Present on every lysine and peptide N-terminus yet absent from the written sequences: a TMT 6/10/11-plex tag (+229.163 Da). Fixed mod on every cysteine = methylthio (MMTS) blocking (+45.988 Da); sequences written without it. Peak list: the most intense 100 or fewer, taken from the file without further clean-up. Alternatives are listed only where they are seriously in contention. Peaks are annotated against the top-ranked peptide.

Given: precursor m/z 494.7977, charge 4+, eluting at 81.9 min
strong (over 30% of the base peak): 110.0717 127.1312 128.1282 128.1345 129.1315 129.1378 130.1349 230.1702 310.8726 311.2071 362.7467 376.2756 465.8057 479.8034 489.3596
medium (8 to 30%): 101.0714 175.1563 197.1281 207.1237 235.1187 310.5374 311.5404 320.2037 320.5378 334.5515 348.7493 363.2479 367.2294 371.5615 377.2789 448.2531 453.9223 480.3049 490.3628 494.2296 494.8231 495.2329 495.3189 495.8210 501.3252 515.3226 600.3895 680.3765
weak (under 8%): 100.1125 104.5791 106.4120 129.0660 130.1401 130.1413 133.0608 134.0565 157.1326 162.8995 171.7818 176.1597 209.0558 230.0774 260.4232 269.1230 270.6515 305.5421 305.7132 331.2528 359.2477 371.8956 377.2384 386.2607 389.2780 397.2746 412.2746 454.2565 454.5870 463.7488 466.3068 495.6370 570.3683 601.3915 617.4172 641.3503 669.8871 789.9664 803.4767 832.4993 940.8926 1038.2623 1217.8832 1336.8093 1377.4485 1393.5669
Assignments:
- 101.0714: Q immonium
- 110.0717: H immonium
- 127.1312: reporter ion
- 128.1282: reporter ion
- 128.1345: reporter ion
- 129.1315: reporter ion
- 129.1378: reporter ion
- 130.1349: reporter ion
- 130.1401: reporter ion
- 130.1413: reporter ion
- 207.1237: PH-CO internal
- 230.0774: ND internal
- 230.1702: whole tag
- 235.1187: PH internal
- 320.2037: b_4³⁺
- 320.5378: b_4³⁺ iso1
- 359.2477: y_1-NH3
- 362.7467: b_2²⁺
- 363.2479: b_2²⁺ iso1
- 367.2294: b_1
- 376.2756: y_1
- 377.2789: y_1 iso1
- 453.9223: b_8³⁺
- 454.2565: b_8³⁺ iso1
- 454.5870: b_8³⁺ iso2
- 479.8034: b_4²⁺
- 480.3049: b_4²⁺ iso1
- 489.3596: y_2
- 490.3628: y_2 iso1
- 515.3226: b_5²⁺
- 600.3895: y_3-NH3
- 601.3915: y_3-NH3 iso1
- 617.4172: y_3
- 680.3765: b_8²⁺
Leading candidate: HKPHATNDQLK (99%)
Formula: C79[13C]12H149N22[15N]3O23; Calculated mass: 1975.1572 Da; Share of listed intensity explained: 71%; Cleavages seen: 7 of 10; Source protein: Albumin (ALB, P49065); Position in protein: 559-569; Protein's organism: Oryctolagus cuniculus; Order taken from the database: P3-H4, T6-D8

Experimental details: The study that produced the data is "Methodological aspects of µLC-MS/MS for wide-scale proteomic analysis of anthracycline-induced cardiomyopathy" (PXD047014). organism=Oryctolagus cuniculus. Sample details: strain: New Zealand White; material: left ventricular myocardium; tmt channels: daunorubicin-treated and saline control, 3 animals each. Digestion enzyme: trypsin. Mass spectrometer Q Exactive, fragmentation HCD.